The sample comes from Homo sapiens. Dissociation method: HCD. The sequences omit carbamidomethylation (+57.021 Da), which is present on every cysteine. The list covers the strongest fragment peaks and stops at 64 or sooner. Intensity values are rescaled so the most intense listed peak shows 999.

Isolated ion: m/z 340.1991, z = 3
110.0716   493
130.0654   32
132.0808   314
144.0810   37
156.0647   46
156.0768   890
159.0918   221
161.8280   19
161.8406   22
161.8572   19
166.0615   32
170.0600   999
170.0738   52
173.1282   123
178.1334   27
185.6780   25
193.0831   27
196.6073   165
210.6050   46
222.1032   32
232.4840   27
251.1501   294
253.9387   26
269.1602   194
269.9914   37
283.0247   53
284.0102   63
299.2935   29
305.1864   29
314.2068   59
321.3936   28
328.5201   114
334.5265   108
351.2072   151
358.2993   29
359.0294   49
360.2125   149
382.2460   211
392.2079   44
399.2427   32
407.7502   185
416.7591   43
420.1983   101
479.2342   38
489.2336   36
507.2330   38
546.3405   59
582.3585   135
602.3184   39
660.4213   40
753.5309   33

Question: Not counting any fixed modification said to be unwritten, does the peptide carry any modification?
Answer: No modification to report.

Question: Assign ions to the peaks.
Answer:
y1 156.0768
y2 269.1602
y3 382.2460
y5 582.3585
y6 2+ 360.2125
y7 2+ 416.7591
y2-H2O 251.1501
y6-H2O 2+ 351.2072
y7-H2O 2+ 407.7502
prec-NH3 3+ 334.5265
int(SLL) 314.2068
imm H 110.0716
imm W 159.0918

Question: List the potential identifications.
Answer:
1) WLHSLLLH | 99%

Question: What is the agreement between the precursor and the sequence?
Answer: The error is -0.5 ppm, given a calculated m/z of 340.1993.

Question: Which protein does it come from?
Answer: 5-hydroxytryptamine receptor 3C (HTR3C, Q8WXA8), residues 346 to 353; the same sequence is also encoded elsewhere (other genes: 2).

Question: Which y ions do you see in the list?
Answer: y1, y2, y3, y5, y6 and y7.